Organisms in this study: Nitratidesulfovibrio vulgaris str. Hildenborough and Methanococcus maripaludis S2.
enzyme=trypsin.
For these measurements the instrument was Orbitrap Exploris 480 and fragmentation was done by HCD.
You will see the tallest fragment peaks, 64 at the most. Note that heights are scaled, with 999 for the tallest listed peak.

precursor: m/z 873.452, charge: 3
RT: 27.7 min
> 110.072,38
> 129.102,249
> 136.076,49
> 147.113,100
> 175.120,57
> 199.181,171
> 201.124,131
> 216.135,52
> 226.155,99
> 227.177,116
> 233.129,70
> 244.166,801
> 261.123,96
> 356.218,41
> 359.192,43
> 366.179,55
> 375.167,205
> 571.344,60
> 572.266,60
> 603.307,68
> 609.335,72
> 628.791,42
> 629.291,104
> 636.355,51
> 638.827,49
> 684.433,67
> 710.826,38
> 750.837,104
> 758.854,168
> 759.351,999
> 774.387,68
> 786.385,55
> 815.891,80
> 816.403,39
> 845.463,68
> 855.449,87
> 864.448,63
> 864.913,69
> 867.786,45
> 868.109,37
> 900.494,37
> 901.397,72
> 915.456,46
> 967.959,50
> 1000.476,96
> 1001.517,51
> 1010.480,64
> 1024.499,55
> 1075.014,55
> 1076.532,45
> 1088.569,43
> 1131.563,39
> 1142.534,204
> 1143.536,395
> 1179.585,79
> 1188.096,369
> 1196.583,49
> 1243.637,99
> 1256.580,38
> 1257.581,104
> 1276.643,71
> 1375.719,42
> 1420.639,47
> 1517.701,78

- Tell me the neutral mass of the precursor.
  From (m/z − 1.00728) × 3 we get 2617.334 Da.

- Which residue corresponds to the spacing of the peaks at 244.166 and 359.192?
  Delta = 115.026; match: aspartate (D) (residue mass 115.027).

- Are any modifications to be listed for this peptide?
  Nope.

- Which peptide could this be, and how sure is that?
  LLESKINYDEAVVDEYKHIDPK [high, 99%]

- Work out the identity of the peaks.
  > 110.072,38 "immonium H"
> 129.102,249 "y1-H2O"
> 136.076,49 "immonium Y"
> 147.113,100 "y1"
> 175.120,57 "?"
> 199.181,171 "a2"
> 201.124,131 "?"
> 216.135,52 "?"
> 226.155,99 "y2-H2O"
> 227.177,116 "b2"
> 233.129,70 "?"
> 244.166,801 "y2"
> 261.123,96 "?"
> 356.218,41 "b3"
> 359.192,43 "y3"
> 366.179,55 "internal HID"
> 375.167,205 "?"
> 571.344,60 "b5"
> 572.266,60 "?"
> 603.307,68 "b10++"
> 609.335,72 "y5"
> 628.791,42 "?"
> 629.291,104 "?"
> 636.355,51 "?"
> 638.827,49 "b11++"
> 684.433,67 "b6"
> 710.826,38 "?"
> 750.837,104 "?"
> 758.854,168 "?"
> 759.351,999 "?"
> 774.387,68 "?"
> 786.385,55 "?"
> 815.891,80 "?"
> 816.403,39 "?"
> 845.463,68 "?"
> 855.449,87 "?"
> 864.448,63 "?"
> 864.913,69 "?"
> 867.786,45 "prec-NH3+++"
> 868.109,37 "?"
> 900.494,37 "y7"
> 901.397,72 "?"
> 915.456,46 "?"
> 967.959,50 "y16++"
> 1000.476,96 "?"
> 1001.517,51 "?"
> 1010.480,64 "?"
> 1024.499,55 "y17++"
> 1075.014,55 "?"
> 1076.532,45 "?"
> 1088.569,43 "?"
> 1131.563,39 "?"
> 1142.534,204 "?"
> 1143.536,395 "?"
> 1179.585,79 "b20-NH3++"
> 1188.096,369 "b20++"
> 1196.583,49 "y20++"
> 1243.637,99 "y10"
> 1256.580,38 "?"
> 1257.581,104 "?"
> 1276.643,71 "b11"
> 1375.719,42 "b12"
> 1420.639,47 "?"
> 1517.701,78 "?"

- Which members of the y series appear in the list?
  y1, y2, y3, y5, y7, y10, y16, y17 and y20.

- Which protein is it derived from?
  Carboxymuconolactone decarboxylase:Alkylhydroperoxidase AhpD core domain (cmd, Q6LZR3, Methanococcus maripaludis), residues 39 to 60.